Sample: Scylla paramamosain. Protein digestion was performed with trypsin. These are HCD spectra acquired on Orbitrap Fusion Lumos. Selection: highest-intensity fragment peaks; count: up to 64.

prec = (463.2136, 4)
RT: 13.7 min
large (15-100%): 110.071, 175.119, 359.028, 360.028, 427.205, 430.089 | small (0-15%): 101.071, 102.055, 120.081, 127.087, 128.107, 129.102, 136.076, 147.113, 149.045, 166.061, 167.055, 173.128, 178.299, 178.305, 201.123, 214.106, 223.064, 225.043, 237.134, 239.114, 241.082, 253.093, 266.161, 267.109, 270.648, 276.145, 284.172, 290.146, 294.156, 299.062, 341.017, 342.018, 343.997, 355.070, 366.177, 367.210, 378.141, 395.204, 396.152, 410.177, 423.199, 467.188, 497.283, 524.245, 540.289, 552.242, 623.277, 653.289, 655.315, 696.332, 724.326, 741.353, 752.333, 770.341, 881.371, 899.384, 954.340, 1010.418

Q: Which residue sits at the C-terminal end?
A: R = arginine.

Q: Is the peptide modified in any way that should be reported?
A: No modifications to list.

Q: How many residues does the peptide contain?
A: The peptide is 16 residues long.

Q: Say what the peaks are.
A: y1 (175.119); y2 (290.146); y3 (427.205); y3^2 (214.106); y4 (540.289); y4^2 (270.648); y5 (655.315); y6 (770.341); y7 (899.384); b2 (201.123); y3-17 (410.177); y6-18 (752.333); y7-18 (881.371); y8-17 (1010.418); a2 (173.128); internal-GVH (294.156); internal-VHE (366.177); internal-HEE-18 (378.141); internal-TGVH (395.204); internal-HEE (396.152); internal-GVHE (423.199); internal-HEEA (467.188); imm(Q) (101.071); imm(E) (102.055); imm(H) (110.071)

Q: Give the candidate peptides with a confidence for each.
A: VTGVHEEAQEDDIHDR
Posterior probability: 99%